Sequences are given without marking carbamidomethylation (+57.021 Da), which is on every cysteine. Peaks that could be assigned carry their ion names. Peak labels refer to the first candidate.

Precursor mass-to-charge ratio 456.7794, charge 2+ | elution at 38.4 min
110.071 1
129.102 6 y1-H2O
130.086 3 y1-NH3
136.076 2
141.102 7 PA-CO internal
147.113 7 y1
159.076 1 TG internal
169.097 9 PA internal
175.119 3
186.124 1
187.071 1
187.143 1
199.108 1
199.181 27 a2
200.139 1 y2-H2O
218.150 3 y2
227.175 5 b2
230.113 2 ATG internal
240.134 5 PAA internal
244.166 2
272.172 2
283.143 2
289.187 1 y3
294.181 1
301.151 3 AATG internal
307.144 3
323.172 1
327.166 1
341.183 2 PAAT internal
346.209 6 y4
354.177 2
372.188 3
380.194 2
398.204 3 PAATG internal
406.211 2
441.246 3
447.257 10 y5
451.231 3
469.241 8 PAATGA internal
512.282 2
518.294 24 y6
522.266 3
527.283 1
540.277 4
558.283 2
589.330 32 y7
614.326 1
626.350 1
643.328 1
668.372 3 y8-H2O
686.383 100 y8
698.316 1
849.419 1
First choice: IIPAATGAAK
Reliability: confident
Modified residues: none; Molecular formula: C41H73N11O12; Precursor error: +0.3 ppm; Explained intensity: 83%; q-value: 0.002; Precursor neutral mass: 911.544 Da; Peptide ends: one end was not made by the enzyme

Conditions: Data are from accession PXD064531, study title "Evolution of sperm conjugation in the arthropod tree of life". Sample conditions: organism: Cuerna striata; material: spermatostyles (pooled from several males); extract: SDS-PAGE gel slice, in-gel tryptic digest; fraction: gel slice 3. Cleaved with trypsin. Source instrument: Orbitrap Fusion Lumos.